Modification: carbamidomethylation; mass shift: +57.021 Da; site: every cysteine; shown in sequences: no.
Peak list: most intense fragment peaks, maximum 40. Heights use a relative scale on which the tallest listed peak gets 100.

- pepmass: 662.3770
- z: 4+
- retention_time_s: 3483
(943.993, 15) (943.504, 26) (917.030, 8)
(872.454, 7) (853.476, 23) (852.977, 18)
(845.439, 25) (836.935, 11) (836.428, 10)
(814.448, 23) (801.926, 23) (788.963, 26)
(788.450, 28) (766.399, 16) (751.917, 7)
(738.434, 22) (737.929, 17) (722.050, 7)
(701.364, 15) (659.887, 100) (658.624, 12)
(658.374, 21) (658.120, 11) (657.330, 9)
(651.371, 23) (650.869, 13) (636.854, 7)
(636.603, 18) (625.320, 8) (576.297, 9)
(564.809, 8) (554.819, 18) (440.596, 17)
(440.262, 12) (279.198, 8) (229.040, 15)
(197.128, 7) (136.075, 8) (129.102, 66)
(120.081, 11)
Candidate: KGCLELIKETGVPIAGRHAVVVGRS (confidence 0.90)
Chemical formula: C115H200N36O33S
Monoisotopic mass: 2645.4799 Da
Error: -0.4 ppm
Backbone bonds with an ion: 7 of 24
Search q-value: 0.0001
Species: Homo sapiens
Neutral mass: 2645.479 Da
Explained peaks: 659.887 (y13²⁺), 788.450 (y16²⁺), 651.371 (y13-NH3²⁺), 814.448 (b7), 853.476 (y17²⁺+i), 738.434 (y15²⁺+i), 658.374 (precursor-NH3⁴⁺+i), 554.819 (y11²⁺), 852.977 (y17²⁺), 737.929 (y15²⁺), 440.596 (y13³⁺+i), 701.364 (b6), 440.262 (y13³⁺), 658.624 (precursor-NH3⁴⁺+2i), 658.120 (precursor-NH3⁴⁺), 917.030 (y18²⁺)

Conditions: The sample under study is from Homo sapiens. Experimental condition: material: frontal cortex; clinical group: Alzheimer's disease. Digest: Lys-N. Data were collected with HCD fragmentation on Orbitrap Eclipse.